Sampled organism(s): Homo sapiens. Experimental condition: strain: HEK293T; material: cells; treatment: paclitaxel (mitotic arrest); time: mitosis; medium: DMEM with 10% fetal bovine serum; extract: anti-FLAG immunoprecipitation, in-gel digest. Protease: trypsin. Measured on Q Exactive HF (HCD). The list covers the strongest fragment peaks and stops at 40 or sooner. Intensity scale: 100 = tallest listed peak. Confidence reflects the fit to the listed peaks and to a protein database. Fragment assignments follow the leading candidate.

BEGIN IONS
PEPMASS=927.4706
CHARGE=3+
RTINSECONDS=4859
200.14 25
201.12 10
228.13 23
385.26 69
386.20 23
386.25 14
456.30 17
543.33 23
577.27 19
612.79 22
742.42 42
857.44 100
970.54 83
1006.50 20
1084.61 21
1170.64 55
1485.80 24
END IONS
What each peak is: 857.44 y8; 970.54 y9; 385.26 y3; 1170.64 y11; 742.42 y7; 200.14 a2; 1485.80 y14; 386.20 b4; 228.13 b2; 543.33 y5; 1006.50 b9; 456.30 y4; 201.12 SL internal
Plausible peptides: {"[Carbamidomethyl]-VAGTWYSLAM[Oxidation]AASDISLLDAQSAPLR": "very low"}
Precursor neutral mass: 2779.390 Da